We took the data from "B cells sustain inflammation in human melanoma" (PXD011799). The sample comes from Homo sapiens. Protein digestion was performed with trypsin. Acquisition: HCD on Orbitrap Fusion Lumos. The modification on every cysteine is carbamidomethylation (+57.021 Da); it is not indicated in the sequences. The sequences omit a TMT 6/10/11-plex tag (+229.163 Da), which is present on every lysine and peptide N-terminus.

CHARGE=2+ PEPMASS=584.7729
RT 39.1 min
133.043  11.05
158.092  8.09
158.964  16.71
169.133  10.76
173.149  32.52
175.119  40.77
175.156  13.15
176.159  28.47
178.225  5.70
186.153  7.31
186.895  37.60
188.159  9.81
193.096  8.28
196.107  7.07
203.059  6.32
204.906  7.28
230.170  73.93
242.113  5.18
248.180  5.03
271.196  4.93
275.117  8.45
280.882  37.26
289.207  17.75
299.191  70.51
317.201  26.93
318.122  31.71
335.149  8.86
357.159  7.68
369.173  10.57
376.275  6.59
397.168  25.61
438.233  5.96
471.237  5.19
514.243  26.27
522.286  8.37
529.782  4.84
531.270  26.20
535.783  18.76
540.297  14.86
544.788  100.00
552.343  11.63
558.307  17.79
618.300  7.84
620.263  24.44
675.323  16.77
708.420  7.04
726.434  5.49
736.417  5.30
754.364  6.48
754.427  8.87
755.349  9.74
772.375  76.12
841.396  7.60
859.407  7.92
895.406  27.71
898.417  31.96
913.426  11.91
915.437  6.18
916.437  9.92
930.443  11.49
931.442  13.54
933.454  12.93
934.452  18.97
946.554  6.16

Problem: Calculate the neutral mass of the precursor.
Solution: Result 1167.531 Da; calc: (m/z − 1.00728) × 2.

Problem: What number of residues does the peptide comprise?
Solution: A total of 8 residues.

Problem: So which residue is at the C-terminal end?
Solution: Arginine, written R.

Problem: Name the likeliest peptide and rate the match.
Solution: {"S(ph)PGSPVCR": "confident, 99%"}

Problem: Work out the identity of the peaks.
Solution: 772.375 [y7], 230.170 [intact tag], 175.119 [y1], 318.122 [y2-NH3], 514.243 [y4-NH3], 531.270 [y4], 397.168 [b1], 620.263 [b4-H2O], 535.783 [precursor-H3PO4++], 675.323 [y6], 540.297 [b4-H3PO4], 133.043 [imm C(cam)], 369.173 [a1], 755.349 [y7-NH3], 335.149 [y2], 158.092 [y1-NH3], 618.300 [y5], 357.159 [internal PVC], 754.364 [y7-H2O], 438.233 [internal PGSPV], 736.417 [b6-H3PO4], 242.113 [internal PGS]